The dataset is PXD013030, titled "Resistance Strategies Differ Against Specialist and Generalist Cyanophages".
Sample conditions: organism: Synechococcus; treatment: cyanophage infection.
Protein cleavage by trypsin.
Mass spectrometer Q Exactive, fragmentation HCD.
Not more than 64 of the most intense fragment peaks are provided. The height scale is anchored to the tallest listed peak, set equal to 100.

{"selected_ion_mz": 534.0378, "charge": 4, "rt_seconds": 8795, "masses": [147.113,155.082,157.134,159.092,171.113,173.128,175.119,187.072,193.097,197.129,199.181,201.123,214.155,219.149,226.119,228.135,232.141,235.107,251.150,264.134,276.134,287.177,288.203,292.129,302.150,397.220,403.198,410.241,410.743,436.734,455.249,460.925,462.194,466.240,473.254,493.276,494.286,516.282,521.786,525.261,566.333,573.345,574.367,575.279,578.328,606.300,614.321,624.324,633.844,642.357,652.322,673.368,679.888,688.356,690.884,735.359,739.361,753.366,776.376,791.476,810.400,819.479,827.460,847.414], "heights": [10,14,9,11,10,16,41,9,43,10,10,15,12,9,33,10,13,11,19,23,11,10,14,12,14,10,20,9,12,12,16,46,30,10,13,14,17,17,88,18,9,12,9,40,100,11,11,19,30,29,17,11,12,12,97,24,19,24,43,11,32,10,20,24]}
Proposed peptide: LHSQWTPQLGLSPDELRR [99%]
Mods: none; Chemical formula: C94H149N29O28; Theoretical neutral mass: 2132.1127 Da; Error: +4.4 ppm; Bond coverage: 11 of 17; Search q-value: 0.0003
What each peak is:
- immonium W, 159.092
- int LG, 171.113
- int LS-CO, 173.128
- y1, 175.119
- int LS, 201.123
- int PQ, 226.119
- b2, 251.150
- y4++, 287.177
- y7++, 436.734
- y12+++, 460.925
- b4, 466.240
- y8++, 493.276
- y9++, 521.786
- y4, 573.345
- y10++, 578.328
- a5, 624.324
- y11-NH3++, 633.844
- y11++, 642.357
- b5, 652.322
- y12++, 690.884
- b6-H2O, 735.359
- b6, 753.366